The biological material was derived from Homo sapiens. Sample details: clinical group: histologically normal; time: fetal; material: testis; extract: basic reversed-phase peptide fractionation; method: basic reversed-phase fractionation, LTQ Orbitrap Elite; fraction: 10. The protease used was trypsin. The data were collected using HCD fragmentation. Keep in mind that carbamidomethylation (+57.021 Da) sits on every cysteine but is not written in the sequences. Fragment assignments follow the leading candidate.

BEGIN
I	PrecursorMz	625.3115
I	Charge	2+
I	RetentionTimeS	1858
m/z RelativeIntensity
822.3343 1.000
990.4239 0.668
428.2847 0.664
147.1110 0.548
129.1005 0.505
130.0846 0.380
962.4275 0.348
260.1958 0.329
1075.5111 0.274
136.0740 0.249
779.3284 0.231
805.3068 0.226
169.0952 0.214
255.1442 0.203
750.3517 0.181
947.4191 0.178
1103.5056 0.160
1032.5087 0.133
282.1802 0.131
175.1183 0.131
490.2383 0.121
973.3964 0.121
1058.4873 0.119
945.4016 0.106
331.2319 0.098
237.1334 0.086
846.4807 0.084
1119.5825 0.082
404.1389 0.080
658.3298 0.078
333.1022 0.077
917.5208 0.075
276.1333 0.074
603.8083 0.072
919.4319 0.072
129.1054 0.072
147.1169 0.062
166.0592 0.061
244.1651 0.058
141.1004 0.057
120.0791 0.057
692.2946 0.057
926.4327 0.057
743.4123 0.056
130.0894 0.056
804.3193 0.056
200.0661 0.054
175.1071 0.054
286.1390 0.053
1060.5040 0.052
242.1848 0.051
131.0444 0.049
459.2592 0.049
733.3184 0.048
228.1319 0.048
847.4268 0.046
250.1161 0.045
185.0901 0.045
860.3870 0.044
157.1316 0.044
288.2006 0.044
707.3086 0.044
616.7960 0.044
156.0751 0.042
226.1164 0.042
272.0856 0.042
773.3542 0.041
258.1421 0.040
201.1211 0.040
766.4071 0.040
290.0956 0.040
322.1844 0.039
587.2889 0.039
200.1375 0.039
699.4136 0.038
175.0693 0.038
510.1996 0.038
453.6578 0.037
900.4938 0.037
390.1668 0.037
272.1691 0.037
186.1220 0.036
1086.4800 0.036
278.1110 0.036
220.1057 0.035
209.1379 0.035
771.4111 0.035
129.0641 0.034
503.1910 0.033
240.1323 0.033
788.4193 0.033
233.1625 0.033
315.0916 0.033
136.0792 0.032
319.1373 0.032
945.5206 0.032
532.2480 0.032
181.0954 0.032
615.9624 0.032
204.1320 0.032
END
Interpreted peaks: y1 at 147.1110; y2 at 260.1958; y3 at 331.2319; y4 at 428.2847; y6 at 699.4136; y7 at 846.4807; y8 at 917.5208; y8(2+) at 459.2592; y10 at 1119.5825; b1 at 131.0444; b3 at 333.1022; b4 at 404.1389; b6 at 707.3086; b7 at 822.3343; b9 at 990.4239; b10 at 1103.5056; y1-18 at 129.1005; y1-17 at 130.0846; y2-18 at 242.1848; y8-17 at 900.4938; b2-18 at 200.0661; b3-18 at 315.0916; b7-18 at 804.3193; b7-17 at 805.3068; b9-17 at 973.3964; b10-17 at 1086.4800; a9 at 962.4275; a10 at 1075.5111; prec-17(2+) at 616.7960; internal PA-28 at 141.1004; internal PA at 169.0952; internal PAI at 282.1802; internal DAFR at 490.2383; immonium F at 120.0791
Peptide: (+43.01)-SSDAFRDPAIK 99%
Chemical formula: C53H84N16O19; Monoisotopic mass: 1248.6099 Da; Backbone bonds with an ion: 9 of 10; Neutral mass: 1248.608 Da; Order not fixed by the main ion series: S2-D3